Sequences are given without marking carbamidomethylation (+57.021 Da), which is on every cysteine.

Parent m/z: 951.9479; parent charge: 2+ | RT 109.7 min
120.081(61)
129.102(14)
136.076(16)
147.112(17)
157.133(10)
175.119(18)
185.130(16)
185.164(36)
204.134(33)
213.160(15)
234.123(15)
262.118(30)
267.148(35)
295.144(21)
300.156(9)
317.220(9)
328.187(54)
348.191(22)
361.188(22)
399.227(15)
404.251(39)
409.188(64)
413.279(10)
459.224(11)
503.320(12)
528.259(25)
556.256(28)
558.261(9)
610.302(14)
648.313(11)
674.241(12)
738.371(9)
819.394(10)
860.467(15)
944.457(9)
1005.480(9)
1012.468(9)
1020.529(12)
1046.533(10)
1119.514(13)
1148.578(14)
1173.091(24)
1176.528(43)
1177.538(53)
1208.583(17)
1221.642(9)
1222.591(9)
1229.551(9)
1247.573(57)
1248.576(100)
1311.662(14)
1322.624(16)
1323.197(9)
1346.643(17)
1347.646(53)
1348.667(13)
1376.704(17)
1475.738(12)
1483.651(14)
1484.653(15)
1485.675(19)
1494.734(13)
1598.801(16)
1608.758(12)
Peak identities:
* 120.08 = imm F
* 129.10 = y1-H2O+
* 147.11 = y1+
* 204.13 = y2+
* 267.15 = a2+
* 295.14 = b2+
* 317.22 = y3+
* 361.19 = internal NFV
* 404.25 = y4+
* 409.19 = b3+
* 503.32 = y5+
* 528.26 = a4+
* 556.26 = b4+
* 1119.51 = y10+
* 1176.53 = y11+
* 1177.54 = y11+ isotope
* 1229.55 = y12-H2O+
* 1247.57 = y12+
* 1248.58 = y12+ isotope
* 1346.64 = y13+
* 1347.65 = y13+ isotope
Interpretation: FFNFVAGDDEQEVSIGK with an M+1 precursor 0.85
Explained intensity: 53% | Bond coverage: 11 of 16

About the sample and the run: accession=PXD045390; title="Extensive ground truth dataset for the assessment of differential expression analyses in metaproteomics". Proteins were cut into peptides with trypsin. Note that the data were acquired on Orbitrap Exploris 480 with HCD fragmentation.